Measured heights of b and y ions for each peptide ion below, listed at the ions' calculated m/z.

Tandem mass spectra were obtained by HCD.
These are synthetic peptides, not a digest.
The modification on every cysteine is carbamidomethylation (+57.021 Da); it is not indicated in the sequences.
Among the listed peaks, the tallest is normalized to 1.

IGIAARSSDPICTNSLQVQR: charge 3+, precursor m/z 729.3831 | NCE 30
171.11 / 0.071 (b2)
175.12 / 0.232 (y1)
303.18 / 0.111 (y2)
402.25 / 0.157 (y3)
436.24 / 0.138 (b9^2+)
484.76 / 0.172 (b10^2+)
530.30 / 0.249 (y4)
621.32 / 0.094 (b12^2+)
643.39 / 0.109 (y5)
728.86 / 1.000 (b14^2+)
730.42 / 0.281 (y6)
772.38 / 0.094 (b15^2+)
844.46 / 0.290 (y7)
871.46 / 0.801 (b9)
945.51 / 0.357 (y8)
951.98 / 0.140 (y17^2+)
968.52 / 0.218 (b10)
1037.03 / 0.139 (y19^2+)
1081.60 / 0.366 (b11)
1105.54 / 0.573 (y9)
1241.63 / 0.062 (b12)

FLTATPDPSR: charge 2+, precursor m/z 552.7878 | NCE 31
175.12 / 0.174 (y1)
261.16 / 0.461 (b2)
286.15 / 0.068 (y5^2+)
336.67 / 0.058 (y6^2+)
359.20 / 0.730 (y3)
362.21 / 0.200 (b3)
433.24 / 0.066 (b4)
534.29 / 0.279 (b5)
571.28 / 0.711 (y5)
672.33 / 0.462 (y6)
743.37 / 0.354 (y7)
844.42 / 1.000 (y8)

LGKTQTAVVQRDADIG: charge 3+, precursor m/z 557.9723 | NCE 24
171.11 / 0.009 (b2)
189.12 / 0.054 (y2)
299.21 / 0.013 (b3)
304.15 / 0.006 (y3)
315.18 / 0.010 (b6^2+)
350.70 / 0.051 (b7^2+)
400.24 / 0.040 (b8^2+)
437.22 / 0.014 (y8^2+)
449.77 / 0.016 (b9^2+)
486.76 / 0.008 (y9^2+)
513.80 / 0.006 (b10^2+)
528.31 / 0.010 (b5)
591.85 / 0.025 (b11^2+)
629.36 / 0.021 (b6)
646.32 / 0.021 (y6)
649.36 / 0.012 (b12^2+)
684.88 / 0.037 (b13^2+)
700.40 / 0.067 (b7)
742.40 / 1.000 (b14^2+)
774.37 / 0.057 (y7)
779.91 / 0.010 (y15^2+)
798.94 / 0.035 (b15^2+)
799.47 / 0.071 (b8)
873.44 / 0.071 (y8)
898.54 / 0.009 (b9)
972.51 / 0.029 (y9)

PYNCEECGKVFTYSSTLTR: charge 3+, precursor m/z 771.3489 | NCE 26
175.12 / 0.070 (y1)
261.12 / 0.313 (b2)
276.17 / 0.047 (y2)
375.17 / 0.179 (b3)
389.25 / 0.040 (y3)
490.30 / 0.078 (y4)
535.20 / 0.062 (b4)
569.72 / 0.080 (b9^2+)
577.33 / 0.205 (y5)
619.25 / 0.588 (b10^2+)
651.86 / 0.024 (y11^2+)
664.24 / 0.138 (b5)
664.36 / 0.476 (y6)
680.37 / 0.042 (y12^2+)
692.79 / 0.146 (b11^2+)
743.31 / 0.075 (b12^2+)
760.38 / 0.125 (y13^2+)
793.28 / 0.167 (b6)
824.84 / 0.027 (b13^2+)
824.90 / 0.119 (y14^2+)
827.43 / 0.556 (y7)
868.36 / 0.025 (b14^2+)
889.42 / 0.102 (y15^2+)
928.47 / 0.685 (y8)
953.31 / 0.104 (b7)
969.44 / 0.270 (y16^2+)
1010.33 / 0.142 (b8)
1018.94 / 0.028 (b17^2+)
1026.46 / 1.000 (y17^2+)
1075.54 / 0.895 (y9)
1107.99 / 0.515 (y18^2+)
1138.43 / 0.115 (b9)
1174.61 / 0.285 (y10)
1237.50 / 0.047 (b10)
1359.73 / 0.023 (y12)

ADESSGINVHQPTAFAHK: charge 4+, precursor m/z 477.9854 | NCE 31
147.11 / 0.164 (y1)
187.07 / 0.858 (b2)
251.64 / 0.084 (y4^2+)
284.17 / 0.313 (y2)
287.16 / 0.035 (y5^2+)
316.11 / 0.128 (b3)
346.18 / 0.019 (y9^3+)
355.21 / 0.200 (y3)
386.21 / 0.096 (y7^2+)
403.15 / 0.034 (b4)
417.22 / 0.084 (y11^3+)
454.91 / 0.033 (y12^3+)
473.92 / 0.023 (y13^3+)
502.28 / 0.274 (y4)
502.93 / 0.057 (y14^3+)
518.77 / 0.523 (y9^2+)
531.94 / 0.018 (y15^3+)
547.20 / 0.078 (b6)
568.30 / 0.196 (y10^2+)
573.31 / 0.411 (y5)
625.33 / 1.000 (y11^2+)
660.28 / 0.054 (b7)
674.36 / 0.109 (y6)
681.87 / 0.176 (y12^2+)
710.38 / 0.562 (y13^2+)
753.89 / 0.331 (y14^2+)
771.41 / 0.644 (y7)
797.41 / 0.269 (y15^2+)
899.47 / 0.107 (y8)
1036.53 / 0.124 (y9)
1135.60 / 0.024 (y10)

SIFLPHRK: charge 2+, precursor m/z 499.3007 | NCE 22
147.11 / 0.035 (y1)
201.12 / 0.222 (b2)
269.17 / 0.050 (y4^2+)
303.21 / 0.035 (y2)
325.71 / 0.051 (y5^2+)
348.19 / 0.574 (b3)
348.20 / 0.574 (b6^2+)
399.24 / 0.613 (y6^2+)
426.25 / 0.030 (b7^2+)
440.27 / 0.022 (y3)
455.78 / 0.026 (y7^2+)
461.28 / 0.124 (b4)
537.33 / 1.000 (y4)
650.41 / 0.156 (y5)
695.39 / 0.015 (b6)
797.48 / 0.317 (y6)
851.49 / 0.028 (b7)

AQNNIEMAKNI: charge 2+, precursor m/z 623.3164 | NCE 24
132.10 / 0.050 (y1)
200.10 / 0.556 (b2)
246.14 / 0.367 (y2)
314.15 / 0.092 (b3)
374.24 / 0.302 (y3)
428.19 / 0.130 (b4)
445.28 / 0.299 (y4)
541.27 / 0.455 (b5)
557.77 / 0.213 (b10^2+)
576.32 / 0.245 (y5)
670.32 / 0.172 (b6)
705.36 / 0.761 (y6)
801.36 / 0.152 (b7)
818.44 / 0.207 (y7)
872.39 / 0.276 (b8)
932.49 / 0.281 (y8)
1000.49 / 0.256 (b9)
1046.53 / 1.000 (y9)
1114.53 / 0.090 (b10)

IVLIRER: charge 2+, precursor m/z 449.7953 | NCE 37
175.12 / 1.000 (y1)
213.16 / 0.832 (b2)
287.18 / 0.087 (y4^2+)
304.16 / 0.181 (y2)
326.24 / 0.173 (b3)
343.72 / 0.394 (y5^2+)
393.25 / 0.593 (y6^2+)
460.26 / 0.083 (y3)
573.35 / 0.167 (y4)
595.43 / 0.149 (b5)
686.43 / 0.486 (y5)
724.47 / 0.045 (b6)
785.50 / 0.261 (y6)